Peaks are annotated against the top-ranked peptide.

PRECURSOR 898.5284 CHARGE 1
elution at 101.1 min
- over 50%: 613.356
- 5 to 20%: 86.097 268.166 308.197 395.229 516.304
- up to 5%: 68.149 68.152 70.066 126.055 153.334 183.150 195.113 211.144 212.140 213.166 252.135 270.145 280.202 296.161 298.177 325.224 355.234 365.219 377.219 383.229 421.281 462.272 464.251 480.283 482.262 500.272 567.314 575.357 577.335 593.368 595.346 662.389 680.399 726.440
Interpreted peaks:
y5: 516.30
y6 +P: 613.36
y7 +I: 726.44
b4: 383.23
b5 +P: 480.28
b6 +I: 593.37
b7 +S: 680.40
y6-18: 595.35
b4-18: 365.22
b5-18: 462.27
b6-18: 575.36
b7-18: 662.39
a4: 355.23
int IP-28: 183.15
int PP: 195.11
int IP: 211.14
int PIS: 298.18
int IPP: 308.20
int PPIS: 395.23
int IPPI: 421.28
int PPISS: 482.26
imm P: 70.07
imm L/I: 86.10
ID: ATIPPISSL, firm
PTMs: none; Protein match: Protein MMS22-like (MMS22L, Q6ZRQ5); Position in protein: 1057-1065; Taxon: Homo sapiens; Precursor neutral mass: 897.521 Da

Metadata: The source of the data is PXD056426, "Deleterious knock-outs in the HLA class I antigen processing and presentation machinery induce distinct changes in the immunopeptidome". The sample was taken from Homo sapiens. The sample: strain: HAP1; material: cultured cells; extract: HLA class I immunopeptides (W6/32 immunoprecipitation). Protease digestion: not performed. The instrument in this experiment was Q Exactive HF; ions were fragmented by HCD.